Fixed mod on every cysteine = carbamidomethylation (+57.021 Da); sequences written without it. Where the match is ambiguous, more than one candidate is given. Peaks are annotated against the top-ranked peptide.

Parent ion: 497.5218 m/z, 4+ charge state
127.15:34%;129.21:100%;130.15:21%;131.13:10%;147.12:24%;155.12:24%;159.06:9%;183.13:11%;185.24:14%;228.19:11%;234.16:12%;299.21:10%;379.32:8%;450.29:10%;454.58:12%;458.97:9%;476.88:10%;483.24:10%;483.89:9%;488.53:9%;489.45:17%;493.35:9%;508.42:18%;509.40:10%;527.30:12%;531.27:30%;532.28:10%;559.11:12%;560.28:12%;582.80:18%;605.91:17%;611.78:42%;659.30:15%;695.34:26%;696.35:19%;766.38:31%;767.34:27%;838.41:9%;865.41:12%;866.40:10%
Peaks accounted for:
y1-H2O: 129.21
y18³⁺: 611.78
a2: 127.15
y5: 531.27
b2: 155.12
y1: 147.12
y6 or y13²⁺: 659.30
y2: 234.16
b11-H2O²⁺: 527.30
y5+i: 532.28
b10-H2O²⁺: 476.88
y9²⁺: 458.97
parent-H2O⁴⁺: 493.35
Best candidate: GPSATTRPAMTSAVKPTVSK
Estimated confidence: 99%
Monoisotopic mass: 1986.0568 Da; Precursor mass error: +0.6 ppm; Bonds covered: 5 of 19; Observed mass: 1986.058 Da

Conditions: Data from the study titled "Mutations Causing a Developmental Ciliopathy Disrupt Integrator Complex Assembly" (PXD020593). The study covers Drosophila melanogaster and Homo sapiens. Recorded for this sample: strain: S2. Protein cleavage by trypsin. Tandem mass spectra were obtained on Orbitrap Fusion. Expect fragment mass errors of up to 0.5 m/z.